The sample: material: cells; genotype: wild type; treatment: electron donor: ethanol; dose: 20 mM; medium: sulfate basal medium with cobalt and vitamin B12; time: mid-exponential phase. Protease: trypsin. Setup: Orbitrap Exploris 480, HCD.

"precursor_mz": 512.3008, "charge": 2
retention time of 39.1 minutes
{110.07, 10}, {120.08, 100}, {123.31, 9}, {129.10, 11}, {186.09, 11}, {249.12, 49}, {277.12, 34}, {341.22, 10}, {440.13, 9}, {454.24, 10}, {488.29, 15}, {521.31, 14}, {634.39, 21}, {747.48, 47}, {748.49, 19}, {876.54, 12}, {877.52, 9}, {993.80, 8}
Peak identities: y(4) (521.31); y(5) (634.39); y(6) (747.48); y(7) (876.54); b(2) (277.12); y(1)-H2O (129.10); a(2) (249.12); ILN internal (341.22); ILNF internal (488.29); F immonium (120.08)
Sequences that fit:
#1 FEILNFIK, probability 0.99
Formula: C51H78N10O12; Explained intensity: 79%; Cleavages seen: 4 of 7; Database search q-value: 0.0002; Protein: ATPase (C3Y92_17605, A0A4P6HRT3); Position in protein: 248-255; Precursor neutral mass: 1022.587 Da; Residues the ladder does not order: N5-K8